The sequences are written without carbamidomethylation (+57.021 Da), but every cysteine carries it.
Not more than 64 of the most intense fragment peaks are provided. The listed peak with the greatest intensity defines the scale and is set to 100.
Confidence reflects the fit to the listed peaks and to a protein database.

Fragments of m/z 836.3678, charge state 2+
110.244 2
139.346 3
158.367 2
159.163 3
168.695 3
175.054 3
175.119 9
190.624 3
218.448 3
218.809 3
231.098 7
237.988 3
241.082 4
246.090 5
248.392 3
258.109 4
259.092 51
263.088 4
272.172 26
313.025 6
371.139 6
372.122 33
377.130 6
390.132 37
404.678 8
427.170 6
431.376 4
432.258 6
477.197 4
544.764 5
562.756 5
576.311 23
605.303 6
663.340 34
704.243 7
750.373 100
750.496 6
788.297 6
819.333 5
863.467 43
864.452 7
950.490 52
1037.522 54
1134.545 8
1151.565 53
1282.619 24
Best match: EQ(deam)MMNSSISSGSGSLR 99%
Modified residues: deamidation on Q2
Formula: C64H110N20O28S2
Precursor error: -1.8 ppm
Intensity explained: 81%
Protein: Disks large homolog 1 (DLG1, Q12959)
Location: 562-577
Order not shown by the fragments: E1-Q2, G11-S12, G13-L15
Interpreted peaks:
110.244 2 n/a
139.346 3 n/a
158.367 2 n/a
159.163 3 n/a
168.695 3 n/a
175.054 3 n/a
175.119 9 y1
190.624 3 n/a
218.448 3 n/a
218.809 3 n/a
231.098 7 a2
237.988 3 n/a
241.082 4 b2-H2O
246.090 5 int(MN)
248.392 3 n/a
258.109 4 n/a
259.092 51 b2
263.088 4 int(MM)
272.172 26 n/a
313.025 6 n/a
371.139 6 n/a
372.122 33 b3-H2O
377.130 6 int(MMN)
390.132 37 b3
404.678 8 n/a
427.170 6 n/a
431.376 4 n/a
432.258 6 y4
477.197 4 n/a
544.764 5 n/a
562.756 5 n/a
576.311 23 y6
605.303 6 n/a
663.340 34 y7
704.243 7 b6-H2O
750.373 100 y8
750.496 6 n/a
788.297 6 n/a
819.333 5 n/a
863.467 43 y9
864.452 7 n/a
950.490 52 y10
1037.522 54 y11
1134.545 8 y12-NH3
1151.565 53 y12
1282.619 24 y13

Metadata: Sample origin: Homo sapiens. Digest: trypsin. How were the ions fragmented? By HCD.